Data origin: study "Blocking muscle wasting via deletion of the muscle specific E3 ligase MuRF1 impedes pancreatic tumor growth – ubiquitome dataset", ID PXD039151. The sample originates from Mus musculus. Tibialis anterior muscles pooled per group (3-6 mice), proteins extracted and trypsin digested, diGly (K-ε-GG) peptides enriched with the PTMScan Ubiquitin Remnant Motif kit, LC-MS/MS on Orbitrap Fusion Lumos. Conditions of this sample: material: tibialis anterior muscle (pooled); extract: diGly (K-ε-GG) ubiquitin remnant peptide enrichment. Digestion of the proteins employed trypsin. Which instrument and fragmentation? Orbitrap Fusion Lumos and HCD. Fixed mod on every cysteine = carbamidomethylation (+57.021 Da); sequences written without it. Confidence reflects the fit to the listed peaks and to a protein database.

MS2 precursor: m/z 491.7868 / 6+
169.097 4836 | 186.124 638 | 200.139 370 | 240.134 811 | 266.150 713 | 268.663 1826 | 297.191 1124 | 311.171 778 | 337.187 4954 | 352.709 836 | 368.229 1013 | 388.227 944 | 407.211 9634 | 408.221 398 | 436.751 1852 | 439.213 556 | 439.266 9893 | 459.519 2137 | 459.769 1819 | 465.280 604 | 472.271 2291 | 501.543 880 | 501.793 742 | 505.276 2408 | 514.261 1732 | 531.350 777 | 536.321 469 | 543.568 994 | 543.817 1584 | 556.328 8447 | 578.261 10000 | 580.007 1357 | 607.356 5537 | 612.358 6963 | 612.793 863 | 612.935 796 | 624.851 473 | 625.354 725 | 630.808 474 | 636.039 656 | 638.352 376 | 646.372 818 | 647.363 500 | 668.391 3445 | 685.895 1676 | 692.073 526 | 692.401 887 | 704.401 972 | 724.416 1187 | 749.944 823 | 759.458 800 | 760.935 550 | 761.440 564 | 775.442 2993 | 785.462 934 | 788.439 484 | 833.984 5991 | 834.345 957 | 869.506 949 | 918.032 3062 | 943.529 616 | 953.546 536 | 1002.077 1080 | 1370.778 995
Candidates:
1. KPAAAPAPAPAPAPAPAKPKEEKIDLSAIK | 0.99
Modifications: none; Monoisotopic mass: 2944.6750 Da; Precursor mass error: +0.7 ppm; Intensity explained: 69%; Cleavages seen: 19 of 29; Source protein: Myosin light chain 1/3, skeletal muscle isoform (Myl1, P05977); Protein positions: 9-38; Taxon: Mus musculus; Measured neutral mass: 2944.677 Da
Annotation: int(PA) (169.097), int(AK) (200.139), int(PAA) (240.134), int(PAP) (266.150), b6^2 (268.663), b3 (297.191), int(PAAA) (311.171), int(APAP) (337.187), b8^2 (352.709), b4 (368.229), b9^2 (388.227), int(PAAAP) (408.221), b10^2 (436.751), b5 (439.266), int(PAPAK) (465.280), b11^2 (472.271), int(PAPAPA) (505.276), y5 (531.350), b6 (536.321), y15^3 (556.328), y16^3 (580.007), b7 (607.356), y17^3 (612.358), y18^3 (636.039), y6 (646.372), y19^3 (668.391), y12^2 (685.895), y20^3 (692.073), y20^3 iso1 (692.401), b8 (704.401), y13^2 (749.944), y7 (759.458), b9 (775.442), y14^2 (785.462), y15^2 (833.984), y16^2 (869.506), y17^2 (918.032), b11 (943.529), y18^2 (953.546), y19^2 (1002.077), y12 (1370.778)